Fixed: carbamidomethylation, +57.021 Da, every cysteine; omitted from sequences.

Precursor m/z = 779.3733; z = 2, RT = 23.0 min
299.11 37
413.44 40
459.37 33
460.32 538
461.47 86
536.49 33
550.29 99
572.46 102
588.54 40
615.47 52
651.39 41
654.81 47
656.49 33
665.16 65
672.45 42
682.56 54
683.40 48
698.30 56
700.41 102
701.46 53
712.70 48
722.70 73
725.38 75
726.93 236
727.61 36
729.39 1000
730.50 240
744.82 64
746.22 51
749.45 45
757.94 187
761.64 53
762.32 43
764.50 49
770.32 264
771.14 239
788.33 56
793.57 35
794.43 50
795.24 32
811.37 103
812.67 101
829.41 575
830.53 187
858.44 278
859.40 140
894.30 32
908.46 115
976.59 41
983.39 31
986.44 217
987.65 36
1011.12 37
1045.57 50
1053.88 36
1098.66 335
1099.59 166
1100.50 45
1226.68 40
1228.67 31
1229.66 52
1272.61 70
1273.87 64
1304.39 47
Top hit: LTDELQEPGDPSTR, probability 99%
PTMs: none; Theoretical neutral mass: 1556.7318 Da; Matched intensity: 65%; Backbone bonds with an ion: 7 of 13; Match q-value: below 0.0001
Identified fragments: b4 (459.37); y4 (460.32); y4 M+1 (461.47); y10++ (550.29); b5 (572.46); b6 (700.41); b6 M+1 (701.46); y7 (729.39); y7 M+1 (730.50); parent-H2O++ (770.32); b7-H2O (811.37); b7 (829.41); b7 M+1 (830.53); y8 (858.44); y8 M+1 (859.40); b8-H2O (908.46); b9 (983.39); y9 (986.44); b10 (1098.66); y10 (1099.59); y10 M+1 (1100.50); y11 (1228.67)

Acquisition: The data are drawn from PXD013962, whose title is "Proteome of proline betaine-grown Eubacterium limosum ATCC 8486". The sample was sourced from Eubacterium limosum. Conditions of this sample: strain: ATCC 8486; material: cells; medium: defined medium with 50 mM proline betaine; treatment: growth substrate proline betaine. The proteins had been digested by trypsin. MS instrument: Orbitrap Fusion. Fragment m/z values are accurate only to about 0.5.